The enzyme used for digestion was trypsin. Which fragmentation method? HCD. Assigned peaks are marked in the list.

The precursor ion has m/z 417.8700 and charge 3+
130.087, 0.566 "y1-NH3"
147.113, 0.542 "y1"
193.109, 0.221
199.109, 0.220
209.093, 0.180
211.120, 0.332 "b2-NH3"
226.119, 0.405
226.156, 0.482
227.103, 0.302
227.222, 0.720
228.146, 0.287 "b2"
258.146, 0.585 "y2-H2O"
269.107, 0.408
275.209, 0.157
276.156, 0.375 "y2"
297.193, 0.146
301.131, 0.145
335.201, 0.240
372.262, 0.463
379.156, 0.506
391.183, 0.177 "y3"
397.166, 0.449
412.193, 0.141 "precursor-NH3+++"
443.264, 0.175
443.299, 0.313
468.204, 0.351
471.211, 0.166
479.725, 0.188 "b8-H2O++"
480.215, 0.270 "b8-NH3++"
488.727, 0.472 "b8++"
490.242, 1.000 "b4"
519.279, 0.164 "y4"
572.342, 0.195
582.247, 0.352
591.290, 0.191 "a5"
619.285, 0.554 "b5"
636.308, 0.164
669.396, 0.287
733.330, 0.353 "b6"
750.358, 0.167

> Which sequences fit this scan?
ARFDENKDEK [almost certain, 99%]
Further peaks fit a co-eluting peptide: HMQANPEAPKK, charge 3, m/z 417.55; its peaks: b2 269.107, y2 275.209, y3 372.262, b3 397.166, y4 443.299, b4 468.204, y5 572.342, b5 582.247, y6 669.396